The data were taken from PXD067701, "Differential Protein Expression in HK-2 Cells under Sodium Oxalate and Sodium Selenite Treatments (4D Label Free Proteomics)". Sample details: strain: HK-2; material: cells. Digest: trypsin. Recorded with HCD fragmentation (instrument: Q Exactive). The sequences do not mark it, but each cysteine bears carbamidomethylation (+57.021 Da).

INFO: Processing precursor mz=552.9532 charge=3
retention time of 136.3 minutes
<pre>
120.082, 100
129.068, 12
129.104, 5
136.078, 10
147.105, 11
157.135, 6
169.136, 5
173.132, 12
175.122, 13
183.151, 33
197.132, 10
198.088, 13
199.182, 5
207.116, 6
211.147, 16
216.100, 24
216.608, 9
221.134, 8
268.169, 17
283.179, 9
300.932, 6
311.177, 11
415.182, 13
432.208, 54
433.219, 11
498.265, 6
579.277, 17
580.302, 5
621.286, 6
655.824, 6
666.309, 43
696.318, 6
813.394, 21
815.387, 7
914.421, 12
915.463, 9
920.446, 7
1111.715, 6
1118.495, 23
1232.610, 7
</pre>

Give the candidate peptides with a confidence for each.
#1 GASLPLGFTFSFPCR - secure

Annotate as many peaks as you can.
y1 175.122; y3 432.208; y3²⁺ 216.608; y4 579.277; y5 666.309; y6 813.394; y7 914.421; b2 129.068; b3 216.100; y3-NH3 415.182; y11-H2O²⁺ 655.824; b3-H2O 198.088; b4-H2O 311.177; int LP-CO 183.151; int LP 211.147; int PLG 268.169; F immonium 120.082

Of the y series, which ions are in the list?
y1, y3, y4, y5, y6 and y7.

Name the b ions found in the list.
b2 and b3.

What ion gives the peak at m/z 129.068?
mz=129.068; ion=b2; description=the first 2 residues (GA), charge 1+